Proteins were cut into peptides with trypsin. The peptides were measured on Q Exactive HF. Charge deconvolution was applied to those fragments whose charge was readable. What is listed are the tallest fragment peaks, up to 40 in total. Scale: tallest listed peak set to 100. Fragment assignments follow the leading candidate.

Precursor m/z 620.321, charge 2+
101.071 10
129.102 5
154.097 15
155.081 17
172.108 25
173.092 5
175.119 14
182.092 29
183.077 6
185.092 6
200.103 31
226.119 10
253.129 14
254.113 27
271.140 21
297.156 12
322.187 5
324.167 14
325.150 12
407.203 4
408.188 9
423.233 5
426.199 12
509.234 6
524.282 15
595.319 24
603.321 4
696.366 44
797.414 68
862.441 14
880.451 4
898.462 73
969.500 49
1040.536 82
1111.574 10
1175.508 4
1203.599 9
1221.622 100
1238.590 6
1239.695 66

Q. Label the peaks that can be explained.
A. {"175.119": "y1", "322.187": "y2", "423.233": "y3", "524.282": "y4", "595.319": "y5", "696.366": "y6", "797.414": "y7", "898.462": "y8", "969.500": "y9", "1040.536": "y10", "1111.574": "y11", "200.103": "b2", "271.140": "b3", "880.451": "y8-H2O", "182.092": "b2-H2O", "183.077": "b2-NH3", "253.129": "b3-H2O", "254.113": "b3-NH3", "324.167": "b4-H2O", "325.150": "b4-NH3", "426.199": "b5-NH3", "101.071": "a1", "172.108": "a2", "155.081": "internal AT-H2O", "173.092": "internal AT"}

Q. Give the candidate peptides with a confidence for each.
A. QAAATTTATTFR (prob. 99%)

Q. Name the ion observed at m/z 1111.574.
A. The annotation at m/z 1111.574 is y11, which stands for the last 11 residues (AAATTTATTFR), charge 1+.

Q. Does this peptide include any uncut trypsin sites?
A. None were missed.

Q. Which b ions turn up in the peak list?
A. b2 and b3.

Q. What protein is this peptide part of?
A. Putative Uncharacterized membrane-associated protein (NVIE_015120, A0A060HRC9), residues 362 to 373.